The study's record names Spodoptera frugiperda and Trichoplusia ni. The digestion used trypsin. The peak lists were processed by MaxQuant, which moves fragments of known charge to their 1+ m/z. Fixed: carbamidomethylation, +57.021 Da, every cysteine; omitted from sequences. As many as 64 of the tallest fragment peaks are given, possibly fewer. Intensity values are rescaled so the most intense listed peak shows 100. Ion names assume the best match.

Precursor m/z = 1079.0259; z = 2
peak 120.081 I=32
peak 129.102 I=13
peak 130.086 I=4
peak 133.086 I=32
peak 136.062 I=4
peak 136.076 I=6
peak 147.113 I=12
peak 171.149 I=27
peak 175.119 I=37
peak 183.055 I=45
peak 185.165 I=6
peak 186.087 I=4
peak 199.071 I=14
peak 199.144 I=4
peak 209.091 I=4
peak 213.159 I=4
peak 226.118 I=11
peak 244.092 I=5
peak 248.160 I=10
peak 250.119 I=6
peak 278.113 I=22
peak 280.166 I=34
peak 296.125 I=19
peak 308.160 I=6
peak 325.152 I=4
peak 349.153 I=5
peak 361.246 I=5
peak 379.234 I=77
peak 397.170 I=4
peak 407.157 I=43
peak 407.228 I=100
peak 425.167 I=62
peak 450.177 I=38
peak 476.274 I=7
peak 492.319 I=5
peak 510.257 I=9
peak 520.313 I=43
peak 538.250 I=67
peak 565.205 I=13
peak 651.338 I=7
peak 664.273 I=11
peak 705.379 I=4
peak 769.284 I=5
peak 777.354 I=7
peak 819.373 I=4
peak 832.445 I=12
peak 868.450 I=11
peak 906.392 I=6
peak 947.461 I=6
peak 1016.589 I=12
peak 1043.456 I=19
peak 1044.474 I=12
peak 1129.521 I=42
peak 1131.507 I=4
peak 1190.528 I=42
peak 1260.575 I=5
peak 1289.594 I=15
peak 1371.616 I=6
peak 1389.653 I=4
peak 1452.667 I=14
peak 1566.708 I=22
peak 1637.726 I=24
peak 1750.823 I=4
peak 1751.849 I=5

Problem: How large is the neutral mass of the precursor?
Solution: Computed: 2156.037 Da. Method: (m/z − 1.00728) × 2.

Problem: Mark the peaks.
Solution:
407.228	b4
379.234	a4
520.313	b5
1190.528	y9
450.177	y3
175.119	y1
280.166	a3
120.081	imm(F)
171.149	internal VV-CO
1637.726	y13
278.113	internal NY
1566.708	y12
1043.456	y8
1289.594	y10
1452.667	y11
565.205	y4
664.273	y5
868.450	b8
777.354	y6
250.119	internal NY-CO
185.165	internal VI-CO
308.160	b3
906.392	y7
136.076	imm(Y)
492.319	a5
349.153	internal ANY
209.091	b2
1750.823	y14
819.373	y13^2
199.144	internal VV
213.159	internal VI
186.087	internal AN

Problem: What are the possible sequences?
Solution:
* [-17.0265]-QPVVIANYVFHEIVDCDR: 99%

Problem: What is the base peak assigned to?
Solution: The peak at m/z 407.228 is assigned to b4, which represents the first 4 residues (QPVV), charge 1+.

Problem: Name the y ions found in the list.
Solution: y1, y3, y4, y5, y6, y7, y8, y9, y10, y11, y12, y13 and y14.

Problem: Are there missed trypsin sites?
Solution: Missed sites: 0.